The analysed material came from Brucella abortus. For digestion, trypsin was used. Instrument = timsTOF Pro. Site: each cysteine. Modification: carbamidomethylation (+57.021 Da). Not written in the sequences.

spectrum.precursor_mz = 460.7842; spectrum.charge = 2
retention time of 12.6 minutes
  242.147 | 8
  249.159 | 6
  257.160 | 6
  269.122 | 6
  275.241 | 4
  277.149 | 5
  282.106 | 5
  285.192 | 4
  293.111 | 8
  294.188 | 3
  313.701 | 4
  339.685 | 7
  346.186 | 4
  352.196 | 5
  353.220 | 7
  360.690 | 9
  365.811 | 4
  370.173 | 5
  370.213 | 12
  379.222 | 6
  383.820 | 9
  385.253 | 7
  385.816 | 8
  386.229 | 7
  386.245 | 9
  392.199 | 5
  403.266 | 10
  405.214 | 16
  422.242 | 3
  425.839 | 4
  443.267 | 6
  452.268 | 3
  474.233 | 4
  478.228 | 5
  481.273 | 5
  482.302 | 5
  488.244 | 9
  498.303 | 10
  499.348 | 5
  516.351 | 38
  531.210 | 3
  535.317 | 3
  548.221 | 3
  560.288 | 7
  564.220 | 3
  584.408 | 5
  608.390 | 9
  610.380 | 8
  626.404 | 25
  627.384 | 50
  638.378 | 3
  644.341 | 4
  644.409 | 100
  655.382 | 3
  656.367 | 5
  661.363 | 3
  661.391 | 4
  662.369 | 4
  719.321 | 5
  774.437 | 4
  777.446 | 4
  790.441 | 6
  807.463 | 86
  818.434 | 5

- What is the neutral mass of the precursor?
  A neutral mass of 919.554 Da follows from (m/z − 1.00728) × 2.

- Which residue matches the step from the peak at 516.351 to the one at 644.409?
  Subtraction gives 128.058, which matches the residue mass of glutamine (Q) (128.059).

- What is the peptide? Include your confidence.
  LYQLQKK
Match confidence: 99%
Other contenders: -

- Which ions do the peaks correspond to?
  y3 +QKK = 403.266, y4 +L = 516.351, y5 +Q = 644.409, y6 +Y = 807.463, b3 +LYQ = 405.214, y3-H2O = 385.253, y5-NH3 = 627.384, y6-NH3 = 790.441, a2 = 249.159, precursor-NH3++ = 452.268, internal QK = 257.160, internal QLQK = 498.303

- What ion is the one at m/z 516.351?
  m/z 516.351 corresponds to y4, i.e. the last 4 residues (LQKK), charge 1+.